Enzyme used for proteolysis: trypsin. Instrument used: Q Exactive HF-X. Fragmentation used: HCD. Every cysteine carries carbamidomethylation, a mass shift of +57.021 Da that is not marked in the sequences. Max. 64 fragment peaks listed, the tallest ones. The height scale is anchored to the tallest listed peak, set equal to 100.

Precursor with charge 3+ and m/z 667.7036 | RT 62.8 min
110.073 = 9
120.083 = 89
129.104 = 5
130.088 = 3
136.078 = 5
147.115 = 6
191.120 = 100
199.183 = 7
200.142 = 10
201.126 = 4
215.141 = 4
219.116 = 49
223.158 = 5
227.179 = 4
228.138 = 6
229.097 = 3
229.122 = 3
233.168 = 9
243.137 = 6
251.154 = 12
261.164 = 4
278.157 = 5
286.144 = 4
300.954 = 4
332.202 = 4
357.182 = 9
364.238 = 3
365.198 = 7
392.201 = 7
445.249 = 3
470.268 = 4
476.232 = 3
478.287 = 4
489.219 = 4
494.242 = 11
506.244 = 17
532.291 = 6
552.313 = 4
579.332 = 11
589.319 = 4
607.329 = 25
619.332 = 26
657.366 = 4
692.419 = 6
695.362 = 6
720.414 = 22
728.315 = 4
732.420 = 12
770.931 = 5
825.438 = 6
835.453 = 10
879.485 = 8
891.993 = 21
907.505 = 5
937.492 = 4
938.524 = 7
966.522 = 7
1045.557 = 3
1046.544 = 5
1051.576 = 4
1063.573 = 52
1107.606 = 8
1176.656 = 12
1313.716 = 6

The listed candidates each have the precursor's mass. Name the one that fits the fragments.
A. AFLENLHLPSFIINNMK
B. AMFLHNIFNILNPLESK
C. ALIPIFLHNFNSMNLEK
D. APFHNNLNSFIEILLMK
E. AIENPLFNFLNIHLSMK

Best fit: A
Matching b and y ions: 20 for A, 1 for B, 1 for C, 2 for D and 3 for E.

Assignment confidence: high
Annotated peaks: 110.073: imm. H, 120.083: imm. F, 129.104: y1-H2O, 130.088: y1-NH3, 147.115: y1, 191.120: a2, 199.183: internal II-CO, 200.142: internal NL-CO, 215.141: internal LE-CO, 219.116: b2, 223.158: internal LH-CO, 227.179: internal II, 228.138: internal NL, 229.097: internal NN, 233.168: internal FL-CO, 243.137: internal LE, 251.154: internal LH, 261.164: internal FL, 278.157: y2, 332.202: b3, 357.182: internal LEN, 364.238: internal LHL, 365.198: internal NLH, 392.201: y3, 445.249: internal LPSF, 470.268: internal LENL, 478.287: internal NLHL, 489.219: y4-NH3, 494.242: internal ENLH, 506.244: y4, 532.291: y9^2, 619.332: y5, 657.366: y11^2, 732.420: y6, 770.931: y13^2, 825.438: b7, 835.453: y14^2, 879.485: y7, 891.993: y15^2, 938.524: b8, 966.522: y8, 1045.557: y9-H2O, 1046.544: y9-NH3, 1063.573: y9, 1176.656: y10, 1313.716: y11
Looks chimeric with: IDGLELPFFER, charge 2, m/z 668.36; its peaks: 229.122: b2, 286.144: b3, 695.362: y5, 937.492: y7, 1107.606: y9